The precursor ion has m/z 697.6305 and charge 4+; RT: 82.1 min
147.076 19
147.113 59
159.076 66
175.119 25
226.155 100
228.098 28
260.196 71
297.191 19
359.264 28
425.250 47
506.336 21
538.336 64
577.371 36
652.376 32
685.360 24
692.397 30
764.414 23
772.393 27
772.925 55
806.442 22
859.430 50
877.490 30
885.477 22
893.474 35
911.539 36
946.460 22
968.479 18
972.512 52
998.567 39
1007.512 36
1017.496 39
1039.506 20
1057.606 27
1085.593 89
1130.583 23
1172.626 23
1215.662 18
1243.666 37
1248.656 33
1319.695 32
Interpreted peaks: 147.113: y1 +K | 260.196: y2 +L | 359.264: y3 +V | 506.336: y4 +F | 577.371: y5 +A | 692.397: y6 +D | 806.442: y7 +N | 893.474: y8 +S | 1007.512: y9 +N | 1248.656: y12 +GAL | 1319.695: y13 +A | 772.925: y15++ +PK | 159.076: b2 +AS | 1017.496: b11 | 1130.583: b12 +I | 1243.666: b13 +I | 764.414: y15-NH3++ | 877.490: y17-NH3++ | 228.098: b3-H2O | 1215.662: a13 | 226.155: int PK | 297.191: int PKA | 425.250: int PKAGA | 538.336: int PKAGAL
Top hit: ASSSGATRAVEIIPKAGALNSNDAFVLK
Match probability: 99%
Not ruled out: none
Modified residues: none
Mass error: +0.1 ppm
Cleavages seen: 15 of 27
From protein: Gelsolin (GSN, Q28372)
Species: Equus caballus
Stretches of unproven order: A1-S2, S3-E11, P14-K15, G17-L19

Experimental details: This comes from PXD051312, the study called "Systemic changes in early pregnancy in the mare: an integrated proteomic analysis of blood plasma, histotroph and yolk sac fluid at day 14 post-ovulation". Sampled organism(s): Equus caballus. Peptides were generated by digestion with trypsin. The method of fragmentation was HCD.